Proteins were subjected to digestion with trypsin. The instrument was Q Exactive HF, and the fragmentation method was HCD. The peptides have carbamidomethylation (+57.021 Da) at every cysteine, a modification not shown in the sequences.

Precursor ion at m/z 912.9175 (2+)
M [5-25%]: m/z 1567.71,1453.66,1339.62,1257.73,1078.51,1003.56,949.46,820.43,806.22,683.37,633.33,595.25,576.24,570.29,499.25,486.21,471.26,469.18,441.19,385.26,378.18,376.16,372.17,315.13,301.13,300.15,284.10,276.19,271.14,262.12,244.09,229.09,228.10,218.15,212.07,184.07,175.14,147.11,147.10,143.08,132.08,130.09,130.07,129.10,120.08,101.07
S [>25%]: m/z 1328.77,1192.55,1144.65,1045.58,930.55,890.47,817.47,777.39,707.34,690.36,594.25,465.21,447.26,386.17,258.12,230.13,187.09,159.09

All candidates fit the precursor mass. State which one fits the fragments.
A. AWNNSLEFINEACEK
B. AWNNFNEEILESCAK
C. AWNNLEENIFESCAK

AWNNFNEEILESCAK (B). b and y ions with a match: 7 for A, 16 for B and 11 for C.

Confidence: firm, 99%
Marked peaks:
120.08	imm(F)
129.10	y1-H2O
130.09	y1-NH3
147.11	y1
159.09	imm(W)
218.15	y2
230.13	a2
258.12	b2
372.17	b3
376.16	internal NNF
378.18	y3
465.21	y4
469.18	b4-NH3
486.21	b4
576.24	y5-H2O
594.25	y5
707.34	y6
820.43	y7
949.46	y8
1078.51	y9
1192.55	y10
1339.62	y11
1453.66	y12
1567.71	y13